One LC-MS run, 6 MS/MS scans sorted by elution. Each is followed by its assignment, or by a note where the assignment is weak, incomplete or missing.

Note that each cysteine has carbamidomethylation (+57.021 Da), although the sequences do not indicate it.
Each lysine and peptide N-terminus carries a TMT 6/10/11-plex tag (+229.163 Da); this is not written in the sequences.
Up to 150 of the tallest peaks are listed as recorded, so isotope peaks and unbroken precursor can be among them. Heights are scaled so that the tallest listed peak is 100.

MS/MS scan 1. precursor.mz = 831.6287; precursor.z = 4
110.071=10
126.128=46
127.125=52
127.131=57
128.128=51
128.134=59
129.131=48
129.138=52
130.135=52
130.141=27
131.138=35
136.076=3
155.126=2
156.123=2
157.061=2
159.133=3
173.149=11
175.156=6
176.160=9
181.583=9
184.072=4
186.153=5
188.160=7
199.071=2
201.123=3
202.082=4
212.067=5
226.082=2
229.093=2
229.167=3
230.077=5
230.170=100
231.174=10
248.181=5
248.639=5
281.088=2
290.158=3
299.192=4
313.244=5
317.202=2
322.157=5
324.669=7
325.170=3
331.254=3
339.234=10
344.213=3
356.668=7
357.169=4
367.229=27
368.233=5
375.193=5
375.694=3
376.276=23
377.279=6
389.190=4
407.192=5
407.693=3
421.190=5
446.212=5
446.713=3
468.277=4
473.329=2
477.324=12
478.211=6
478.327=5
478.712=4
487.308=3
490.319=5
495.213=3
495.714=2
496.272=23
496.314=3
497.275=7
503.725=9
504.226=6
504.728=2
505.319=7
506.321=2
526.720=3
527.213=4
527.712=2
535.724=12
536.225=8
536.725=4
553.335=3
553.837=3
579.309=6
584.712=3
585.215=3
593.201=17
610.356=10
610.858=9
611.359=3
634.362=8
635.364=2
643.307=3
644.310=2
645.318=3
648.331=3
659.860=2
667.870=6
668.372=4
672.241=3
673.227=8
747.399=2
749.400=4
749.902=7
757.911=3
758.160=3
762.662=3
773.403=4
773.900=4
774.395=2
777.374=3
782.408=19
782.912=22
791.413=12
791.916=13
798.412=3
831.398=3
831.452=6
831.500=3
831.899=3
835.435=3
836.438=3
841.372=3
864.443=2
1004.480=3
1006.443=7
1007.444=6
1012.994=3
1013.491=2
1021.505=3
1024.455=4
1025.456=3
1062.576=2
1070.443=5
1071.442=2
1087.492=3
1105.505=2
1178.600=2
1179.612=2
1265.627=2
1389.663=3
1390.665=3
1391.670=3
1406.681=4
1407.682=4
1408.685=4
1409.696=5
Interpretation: HEM(+15.99)S(+79.97)ENDINSNNNYDNNKEEK picked at isotope +2 0.70; or HEM(+15.99)S(+79.97)ENDINSNNN(+0.98)YDNNKEEK picked at isotope +1 0.10; or HEM(+15.99)S(+79.97)ENDINSN(+0.98)NNYDNNKEEK picked at isotope +1 0.05; or HEM(+15.99)S(+79.97)ENDINSNN(+0.98)NYDNNKEEK picked at isotope +1 0.05
Assignments (best match): 110.071 H immonium, 126.128 reporter ion, 127.125 reporter ion, 127.131 reporter ion, 128.128 reporter ion, 128.134 reporter ion, 129.131 reporter ion, 129.138 reporter ion, 130.135 reporter ion, 130.141 reporter ion, 131.138 reporter ion, 136.076 Y immonium, 230.170 cleaved tag, 231.174 cleaved tag iso1, 248.639 b2++, 322.157 b3++, 339.234 a1, 356.668 b4-H3PO4++, 357.169 b4-H3PO4++ iso1, 367.229 b1, 368.233 b1 iso1, 376.276 y1, 377.279 y1 iso1, 421.190 b5-H3PO4++, 468.277 a2, 478.211 b6-H3PO4++, 478.712 b6-H3PO4++ iso1, 487.308 y2-H2O, 496.272 b2, 496.314 y4++, 497.275 b2 iso1, 505.319 y2, 506.321 y2 iso1, 535.724 b7-H3PO4++, 536.225 b7-H3PO4++ iso1, 536.725 b7-H3PO4++ iso2, 553.335 y5++, 553.837 y5++ iso1, 579.309 b3-CH4SO, 584.712 b7++, 585.215 b7++ iso1, 610.356 y6++, 610.858 y6++ iso1, 611.359 y6++ iso2, 634.362 y3, 635.364 y3 iso1, 643.307 b3, 644.310 b3 iso1, 645.318 b3 iso2, 667.870 y7++, 668.372 y7++ iso1, 749.400 y8++, 749.902 y8++ iso1, 841.372 b5-H3PO4, 1070.443 b7-H3PO4, 1071.442 b7-H3PO4 iso1

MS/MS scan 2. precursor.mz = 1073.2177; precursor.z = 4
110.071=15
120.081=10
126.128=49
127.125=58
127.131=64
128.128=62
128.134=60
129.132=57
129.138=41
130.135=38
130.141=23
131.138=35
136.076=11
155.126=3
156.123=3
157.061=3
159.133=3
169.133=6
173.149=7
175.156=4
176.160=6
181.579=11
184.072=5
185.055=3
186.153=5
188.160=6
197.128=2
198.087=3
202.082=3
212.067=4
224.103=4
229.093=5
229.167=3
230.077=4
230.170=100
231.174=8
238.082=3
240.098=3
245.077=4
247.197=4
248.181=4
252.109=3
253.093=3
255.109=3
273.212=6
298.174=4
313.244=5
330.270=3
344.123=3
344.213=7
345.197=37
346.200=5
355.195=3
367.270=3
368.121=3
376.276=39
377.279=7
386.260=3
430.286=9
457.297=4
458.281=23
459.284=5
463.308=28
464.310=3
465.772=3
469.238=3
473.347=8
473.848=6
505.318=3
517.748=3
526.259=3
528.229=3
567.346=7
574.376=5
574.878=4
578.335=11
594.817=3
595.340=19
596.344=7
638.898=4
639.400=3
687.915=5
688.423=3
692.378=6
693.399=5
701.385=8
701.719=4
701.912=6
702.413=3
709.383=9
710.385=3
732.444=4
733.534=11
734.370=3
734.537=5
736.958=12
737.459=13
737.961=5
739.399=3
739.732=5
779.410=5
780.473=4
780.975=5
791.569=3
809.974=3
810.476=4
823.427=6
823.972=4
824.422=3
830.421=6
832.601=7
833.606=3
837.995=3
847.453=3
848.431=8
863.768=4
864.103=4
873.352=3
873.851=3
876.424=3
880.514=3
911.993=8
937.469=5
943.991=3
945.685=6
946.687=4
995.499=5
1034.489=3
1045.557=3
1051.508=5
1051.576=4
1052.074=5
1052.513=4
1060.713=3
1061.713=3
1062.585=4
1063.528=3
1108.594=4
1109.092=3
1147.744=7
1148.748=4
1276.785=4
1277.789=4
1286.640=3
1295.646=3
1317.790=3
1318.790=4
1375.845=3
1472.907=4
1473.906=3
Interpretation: DIHNNNNS(+79.97)S(+79.97)DNNDDEYQS(+79.97)ANSPVESDIVKK 0.30; or DIHNNNNS(+79.97)S(+79.97)DNNDDEYQSANS(+79.97)PVESDIVKK 0.15; or DIHNNNNS(+79.97)S(+79.97)DNNDDEY(+79.97)QSANSPVESDIVKK 0.15; or DIHNNNNSS(+79.97)DNNDDEYQS(+79.97)ANS(+79.97)PVESDIVKK 0.05; or other 0.35
Assignments (best match): 110.071 H immonium, 126.128 reporter ion, 127.125 reporter ion, 127.131 reporter ion, 128.128 reporter ion, 128.134 reporter ion, 129.132 reporter ion, 129.138 reporter ion, 130.135 reporter ion, 130.141 reporter ion, 131.138 reporter ion, 136.076 Y immonium, 230.170 cleaved tag, 231.174 cleaved tag iso1, 298.174 b3++, 345.197 b1, 346.200 b1 iso1, 355.195 b4++, 367.270 y2++, 376.276 y1, 377.279 y1 iso1, 430.286 a2, 458.281 b2, 459.284 b2 iso1, 469.238 b6++, 473.347 y4++, 473.848 y4++ iso1, 517.748 b7-NH3++, 526.259 b7++, 528.229 internal PVESD, 567.346 a3, 574.376 y6++, 574.878 y6++ iso1, 595.340 b3, 596.344 b3 iso1, 638.898 y7++, 639.400 y7++ iso1, 709.383 b4, 710.385 b4 iso1, 733.534 y2, 734.537 y2 iso1, 736.958 y9++, 737.459 y9++ iso1, 737.961 y9++ iso2, 780.473 y10++, 780.975 y10++ iso1, 823.427 b5, 832.601 y3, 833.606 y3 iso1, 937.469 b6, 945.685 y4, 946.687 y4 iso1, 1034.489 b7-NH3, 1051.508 b7, 1052.513 b7 iso1, 1060.713 y5, 1061.713 y5 iso1, 1147.744 y6, 1148.748 y6 iso1, 1276.785 y7, 1277.789 y7 iso1, 1375.845 y8, 1472.907 y9, 1473.906 y9 iso1

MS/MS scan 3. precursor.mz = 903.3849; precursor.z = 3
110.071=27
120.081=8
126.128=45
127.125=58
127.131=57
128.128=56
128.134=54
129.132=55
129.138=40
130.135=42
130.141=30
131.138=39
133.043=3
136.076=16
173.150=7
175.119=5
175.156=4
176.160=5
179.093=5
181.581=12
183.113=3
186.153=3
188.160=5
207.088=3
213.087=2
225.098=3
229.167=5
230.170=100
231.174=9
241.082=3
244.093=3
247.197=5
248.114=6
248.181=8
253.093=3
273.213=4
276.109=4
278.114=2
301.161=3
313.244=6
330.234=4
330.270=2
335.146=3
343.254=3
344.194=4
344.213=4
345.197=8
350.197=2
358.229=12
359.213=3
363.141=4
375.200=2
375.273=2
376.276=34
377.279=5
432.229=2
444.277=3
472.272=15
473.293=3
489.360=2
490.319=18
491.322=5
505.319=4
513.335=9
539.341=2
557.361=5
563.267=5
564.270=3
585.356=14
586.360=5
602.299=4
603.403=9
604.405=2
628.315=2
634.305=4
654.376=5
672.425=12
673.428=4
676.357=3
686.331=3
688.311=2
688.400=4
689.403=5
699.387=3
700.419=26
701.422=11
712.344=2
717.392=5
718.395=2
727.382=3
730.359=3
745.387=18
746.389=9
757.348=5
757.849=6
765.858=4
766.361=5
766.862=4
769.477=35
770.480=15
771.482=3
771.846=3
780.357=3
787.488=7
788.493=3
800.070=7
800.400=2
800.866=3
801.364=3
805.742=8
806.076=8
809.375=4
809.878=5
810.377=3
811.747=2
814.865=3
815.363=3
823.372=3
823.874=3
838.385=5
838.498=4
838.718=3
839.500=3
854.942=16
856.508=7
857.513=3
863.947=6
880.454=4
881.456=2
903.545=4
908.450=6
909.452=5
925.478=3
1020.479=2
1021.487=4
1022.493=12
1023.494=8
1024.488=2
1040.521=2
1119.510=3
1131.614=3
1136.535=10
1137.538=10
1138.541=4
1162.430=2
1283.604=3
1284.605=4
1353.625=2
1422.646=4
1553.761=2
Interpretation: QNLCYNNFS(+79.97)S(+79.97)HS(+79.97)PSINK 0.80; or QNLCYNNFS(+79.97)S(+79.97)HSPS(+79.97)INK 0.15
Assignments (best match): 110.071 H immonium, 120.081 F immonium, 126.128 reporter ion, 127.125 reporter ion, 127.131 reporter ion, 128.128 reporter ion, 128.134 reporter ion, 129.132 reporter ion, 129.138 reporter ion, 130.135 reporter ion, 130.141 reporter ion, 131.138 reporter ion, 133.043 C(cam) immonium, 136.076 Y immonium, 230.170 cleaved tag, 231.174 cleaved tag iso1, 330.234 a1, 358.229 b1, 376.276 y1, 377.279 y1 iso1, 444.277 a2, 472.272 b2, 473.293 y2-NH3, 490.319 y2, 491.322 y2 iso1, 557.361 a3, 585.356 b3, 586.360 b3 iso1, 603.403 y3, 604.405 y3 iso1, 672.425 y4-H2O, 673.428 y4-H2O iso1, 717.392 a4, 718.395 a4 iso1, 727.382 b4-H2O, 745.387 b4, 746.389 b4 iso1, 769.477 y5-H2O, 770.480 y5-H2O iso1, 771.482 y5-H2O iso2, 787.488 y5, 788.493 y5 iso1, 856.508 y6-H3PO4, 857.513 y6-H3PO4 iso1, 880.454 a5, 881.456 a5 iso1, 908.450 b5, 909.452 b5 iso1, 1022.493 b6, 1023.494 b6 iso1, 1119.510 b7-NH3, 1136.535 b7, 1137.538 b7 iso1, 1138.541 b7 iso2, 1283.604 b8, 1284.605 b8 iso1

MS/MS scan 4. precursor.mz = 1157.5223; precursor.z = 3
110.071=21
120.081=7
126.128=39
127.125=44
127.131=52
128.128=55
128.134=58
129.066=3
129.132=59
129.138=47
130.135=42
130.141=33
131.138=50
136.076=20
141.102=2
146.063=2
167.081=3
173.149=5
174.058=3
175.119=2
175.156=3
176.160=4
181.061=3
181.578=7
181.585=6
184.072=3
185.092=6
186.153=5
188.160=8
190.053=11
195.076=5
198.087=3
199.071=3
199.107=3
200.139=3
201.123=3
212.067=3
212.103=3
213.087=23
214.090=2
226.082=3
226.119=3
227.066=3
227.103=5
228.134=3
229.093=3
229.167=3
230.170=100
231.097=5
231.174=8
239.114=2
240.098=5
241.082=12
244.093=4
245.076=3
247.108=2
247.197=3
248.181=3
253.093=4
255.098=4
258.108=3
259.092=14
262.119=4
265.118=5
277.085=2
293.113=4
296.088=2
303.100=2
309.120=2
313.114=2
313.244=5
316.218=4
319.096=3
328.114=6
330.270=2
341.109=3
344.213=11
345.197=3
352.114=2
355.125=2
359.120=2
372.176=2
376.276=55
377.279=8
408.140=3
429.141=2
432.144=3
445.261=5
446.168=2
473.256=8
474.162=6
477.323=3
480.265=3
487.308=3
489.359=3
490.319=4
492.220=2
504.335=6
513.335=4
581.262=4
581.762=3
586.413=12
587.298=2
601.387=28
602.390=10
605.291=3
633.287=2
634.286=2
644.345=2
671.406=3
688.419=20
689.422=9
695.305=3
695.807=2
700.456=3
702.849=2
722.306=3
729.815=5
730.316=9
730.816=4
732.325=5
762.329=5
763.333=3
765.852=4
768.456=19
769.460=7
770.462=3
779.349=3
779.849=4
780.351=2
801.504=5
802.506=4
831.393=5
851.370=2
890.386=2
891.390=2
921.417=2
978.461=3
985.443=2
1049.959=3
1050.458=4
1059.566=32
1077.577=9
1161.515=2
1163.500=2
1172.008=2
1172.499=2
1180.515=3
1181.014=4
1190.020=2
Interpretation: NECEQRDNNS(+79.97)VVS(+79.97)NEEFNIISPQK picked at isotope +2 0.85; or NECEQRDNNS(+79.97)VVS(+79.97)N(+0.98)EEFNIISPQK picked at isotope +1 0.10
Assignments (best match): 120.081 F immonium, 126.128 reporter ion, 127.125 reporter ion, 127.131 reporter ion, 128.128 reporter ion, 128.134 reporter ion, 129.132 reporter ion, 129.138 reporter ion, 130.135 reporter ion, 130.141 reporter ion, 131.138 reporter ion, 230.170 cleaved tag, 231.174 cleaved tag iso1, 316.218 a1, 344.213 b1, 376.276 y1, 377.279 y1 iso1, 445.261 a2, 473.256 b2, 487.308 y2-NH3, 504.335 y2, 581.262 b7++, 581.762 b7++ iso1, 601.387 y3, 602.390 y3 iso1, 605.291 a3, 633.287 b3, 634.286 b3 iso1, 688.419 y4, 689.422 y4 iso1, 695.305 b9++, 695.807 b9++ iso1, 729.815 b10-H3PO4++, 730.316 b10-H3PO4++ iso1, 730.816 b10-H3PO4++ iso2, 762.329 b4, 763.333 b4 iso1, 779.349 b11-H3PO4++, 779.849 b11-H3PO4++ iso1, 780.351 b11-H3PO4++ iso2, 801.504 y5, 802.506 y5 iso1, 890.386 b5, 891.390 b5 iso1, 1161.515 b7

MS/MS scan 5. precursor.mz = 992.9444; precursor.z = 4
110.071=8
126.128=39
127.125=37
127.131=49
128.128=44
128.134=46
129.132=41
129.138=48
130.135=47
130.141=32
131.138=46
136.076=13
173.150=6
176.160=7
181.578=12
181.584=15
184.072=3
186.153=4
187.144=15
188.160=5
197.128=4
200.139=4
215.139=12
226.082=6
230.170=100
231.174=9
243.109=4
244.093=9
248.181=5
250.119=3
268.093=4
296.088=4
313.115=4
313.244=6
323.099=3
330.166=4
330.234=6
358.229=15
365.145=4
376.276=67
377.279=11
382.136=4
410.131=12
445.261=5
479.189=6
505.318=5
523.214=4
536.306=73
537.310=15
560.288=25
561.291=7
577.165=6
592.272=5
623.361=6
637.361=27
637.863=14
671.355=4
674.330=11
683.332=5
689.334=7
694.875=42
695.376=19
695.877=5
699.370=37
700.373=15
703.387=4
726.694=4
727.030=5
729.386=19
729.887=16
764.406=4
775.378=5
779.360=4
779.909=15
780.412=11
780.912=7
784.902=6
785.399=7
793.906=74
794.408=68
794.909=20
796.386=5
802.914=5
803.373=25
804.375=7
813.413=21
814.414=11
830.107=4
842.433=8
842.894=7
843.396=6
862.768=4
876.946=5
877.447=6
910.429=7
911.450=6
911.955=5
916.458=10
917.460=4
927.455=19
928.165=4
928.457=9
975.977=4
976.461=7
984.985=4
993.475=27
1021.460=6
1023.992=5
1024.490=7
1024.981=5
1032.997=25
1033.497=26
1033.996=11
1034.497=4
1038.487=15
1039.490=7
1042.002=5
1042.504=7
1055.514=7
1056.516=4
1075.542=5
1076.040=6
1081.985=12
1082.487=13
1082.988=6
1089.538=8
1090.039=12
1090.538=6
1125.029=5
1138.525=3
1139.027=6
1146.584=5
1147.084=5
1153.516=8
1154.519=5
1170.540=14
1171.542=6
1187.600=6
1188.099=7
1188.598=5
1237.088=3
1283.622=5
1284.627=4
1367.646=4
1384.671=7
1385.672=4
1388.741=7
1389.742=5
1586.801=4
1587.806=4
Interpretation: QSDNEIKDS(+79.97)EPS(+79.97)S(+79.97)ENLLTLDQNNYCK 0.95
Assignments: 126.128 reporter ion, 127.125 reporter ion, 127.131 reporter ion, 128.128 reporter ion, 128.134 reporter ion, 129.132 reporter ion, 129.138 reporter ion, 130.135 reporter ion, 130.141 reporter ion, 131.138 reporter ion, 136.076 Y immonium, 187.144 internal LT-CO, 197.128 internal LT-H2O, 215.139 internal LT, 226.082 internal NE-H2O, 230.170 cleaved tag, 231.174 cleaved tag iso1, 243.109 internal QN, 244.093 internal NE, 330.166 internal TLD, 330.234 a1, 358.229 b1, 376.276 y1, 377.279 y1 iso1, 445.261 b2, 536.306 y2, 537.310 y2 iso1, 560.288 b3, 561.291 b3 iso1, 637.361 b7++, 637.863 b7++ iso1, 674.330 b4, 694.875 b8++, 695.376 b8++ iso1, 695.877 b8++ iso2, 699.370 y3, 700.373 y3 iso1, 729.386 b9-H3PO4++, 729.887 b9-H3PO4++ iso1, 775.378 a5, 793.906 b10-H3PO4++, 794.408 b10-H3PO4++ iso1, 794.909 b10-H3PO4++ iso2, 796.386 y4-NH3, 803.373 b5, 804.375 b5 iso1, 813.413 y4, 814.414 y4 iso1, 842.433 b11-H3PO4++, 842.894 b10++, 843.396 b10++ iso1, 910.429 y5-NH3, 916.458 b6, 917.460 b6 iso1, 927.455 y5, 928.457 y5 iso1, 1038.487 y6-NH3, 1039.490 y6-NH3 iso1, 1055.514 y6, 1056.516 y6 iso1, 1153.516 y7-NH3, 1154.519 y7-NH3 iso1, 1170.540 y7, 1171.542 y7 iso1, 1283.622 y8, 1284.627 y8 iso1, 1367.646 y9-NH3, 1384.671 y9, 1385.672 y9 iso1, 1388.741 b8, 1389.742 b8 iso1, 1586.801 b10-H3PO4, 1587.806 b10-H3PO4 iso1

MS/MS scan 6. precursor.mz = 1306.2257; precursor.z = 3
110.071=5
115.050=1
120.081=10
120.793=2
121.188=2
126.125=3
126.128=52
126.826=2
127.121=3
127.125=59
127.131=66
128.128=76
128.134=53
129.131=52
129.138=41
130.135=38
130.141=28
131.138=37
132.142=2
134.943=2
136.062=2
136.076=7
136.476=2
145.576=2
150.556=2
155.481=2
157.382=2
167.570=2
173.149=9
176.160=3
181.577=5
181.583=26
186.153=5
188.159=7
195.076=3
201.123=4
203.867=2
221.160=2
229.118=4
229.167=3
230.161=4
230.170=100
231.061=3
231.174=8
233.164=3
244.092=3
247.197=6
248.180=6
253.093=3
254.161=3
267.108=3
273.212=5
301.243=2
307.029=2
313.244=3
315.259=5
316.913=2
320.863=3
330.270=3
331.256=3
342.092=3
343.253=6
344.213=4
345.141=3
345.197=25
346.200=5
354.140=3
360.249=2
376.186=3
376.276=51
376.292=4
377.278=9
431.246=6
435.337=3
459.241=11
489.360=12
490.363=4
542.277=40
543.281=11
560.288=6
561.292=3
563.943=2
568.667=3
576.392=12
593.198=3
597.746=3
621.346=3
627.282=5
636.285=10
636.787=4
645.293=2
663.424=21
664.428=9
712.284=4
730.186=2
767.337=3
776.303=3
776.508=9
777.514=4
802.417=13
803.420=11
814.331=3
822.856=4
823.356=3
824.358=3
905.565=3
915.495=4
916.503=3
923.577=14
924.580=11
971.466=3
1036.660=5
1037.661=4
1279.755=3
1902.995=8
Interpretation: DNT(+79.97)PRSCNDY(+79.97)NNVNDS(+79.97)SNTQDIFISSLK 0.10; or DNT(+79.97)PRSCNDY(+79.97)NNVNDSS(+79.97)NTQDIFISSLK 0.10; or DNT(+79.97)PRSCNDY(+79.97)NNVNDSSNT(+79.97)QDIFISSLK 0.05; or DNT(+79.97)PRSCNDYNNVNDS(+79.97)S(+79.97)NTQDIFISSLK 0.05; or other 0.70
Assignments (best match): 120.081 F immonium, 126.125 reporter ion, 126.128 reporter ion, 127.121 reporter ion, 127.125 reporter ion, 127.131 reporter ion, 128.128 reporter ion, 128.134 reporter ion, 129.131 reporter ion, 129.138 reporter ion, 130.135 reporter ion, 130.141 reporter ion, 131.138 reporter ion, 132.142 reporter ion iso1, 136.076 Y immonium, 230.170 cleaved tag, 231.174 cleaved tag iso1, 345.141 internal TQD, 345.197 b1, 346.200 b1 iso1, 376.186 internal DIF, 376.276 y1, 377.278 y1 iso1, 431.246 a2, 459.241 b2, 489.360 y2, 490.363 y2 iso1, 542.277 b3-H3PO4, 543.281 b3-H3PO4 iso1, 576.392 y3, 636.285 b9-H3PO4++, 636.787 b9-H3PO4++ iso1, 663.424 y4, 664.428 y4 iso1, 776.508 y5, 777.514 y5 iso1, 905.565 y6-H2O, 923.577 y6, 924.580 y6 iso1, 1036.660 y7, 1037.661 y7 iso1, 1279.755 y9

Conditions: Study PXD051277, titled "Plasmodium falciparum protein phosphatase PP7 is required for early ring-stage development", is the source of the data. The analysed material came from Plasmodium falciparum 3D7. The study examines the role of the calcium-dependent phosphatase PP7 in asexual blood-stage Plasmodium falciparum using a rapamycin-inducible DiCre gene disruption line. Schizonts from vehicle (DMSO) and rapamycin-treated PP7-HA:loxP parasites (five replicates each) were pooled into one TMT10plex set for phosphoproteomics, so each run mixes both conditions. Saponin-lysed schizont pellets, urea lysis, LysC/trypsin digestion, TMT10plex labelling and pooling, SMOAC (TiO2 then Fe-NTA) phosphopeptide enrichment, basic reversed-phase fractionation; Orbitrap Eclipse with HCD MS2 or SPS-MS3 acquisition. The sample: strain: 3D7 DiCre PP7-HA:loxP; material: schizonts (saponin-lysed parasite pellet); medium: RPMI 1640 with Albumax II in human erythrocytes; extract: SMOAC phosphopeptide enrichment, basic reversed-phase fractionation; tmt channels: vehicle (DMSO) vs rapamycin-induced PP7 disruption, 5 each; fraction: fraction 4. The proteins underwent trypsin digestion. These are HCD spectra acquired on Orbitrap Eclipse.